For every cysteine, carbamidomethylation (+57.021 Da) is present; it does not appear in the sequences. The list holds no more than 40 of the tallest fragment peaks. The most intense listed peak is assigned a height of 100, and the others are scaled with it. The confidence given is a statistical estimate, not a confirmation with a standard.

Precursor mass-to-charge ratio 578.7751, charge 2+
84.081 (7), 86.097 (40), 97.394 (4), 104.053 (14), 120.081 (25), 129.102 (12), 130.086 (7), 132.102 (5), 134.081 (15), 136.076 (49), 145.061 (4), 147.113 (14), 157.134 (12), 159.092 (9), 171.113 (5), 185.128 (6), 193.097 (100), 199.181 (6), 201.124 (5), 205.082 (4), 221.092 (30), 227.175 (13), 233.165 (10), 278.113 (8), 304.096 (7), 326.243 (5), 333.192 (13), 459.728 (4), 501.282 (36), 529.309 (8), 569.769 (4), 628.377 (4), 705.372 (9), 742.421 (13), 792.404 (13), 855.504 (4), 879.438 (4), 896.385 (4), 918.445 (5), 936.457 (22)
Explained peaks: 147.113 is y_1, 333.192 is y_2, 501.282 is y_4, 705.372 is y_6, 792.404 is y_7, 879.438 is y_8, 936.457 is y_9, 221.092 is b_2, 278.113 is b_3, 129.102 is y_1-18, 130.086 is y_1-17, 918.445 is y_9-18, 459.728 is y_9-18^2+, 193.097 is a_2, 569.769 is prec-18^2+, 145.061 is int. GS, 84.081 is imm. K-17, 120.081 is imm. F, 136.076 is imm. Y, 159.092 is imm. W
Putative IDs:
  GYGSSGFPAWK	near certain, 99%
PTMs: none; Calculated monoisotopic mass: 1155.5349 Da; Cleavages seen: 7 of 10; Taxon: Porites lobata; Measured neutral mass: 1155.536 Da; Order taken from the database: G1-Y2, G6-F7, P8-A9

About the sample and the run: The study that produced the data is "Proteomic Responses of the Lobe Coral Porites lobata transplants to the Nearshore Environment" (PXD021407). organism=Porites lobata. The enzyme used for digestion was trypsin. Which instrument and fragmentation? Q Exactive and HCD.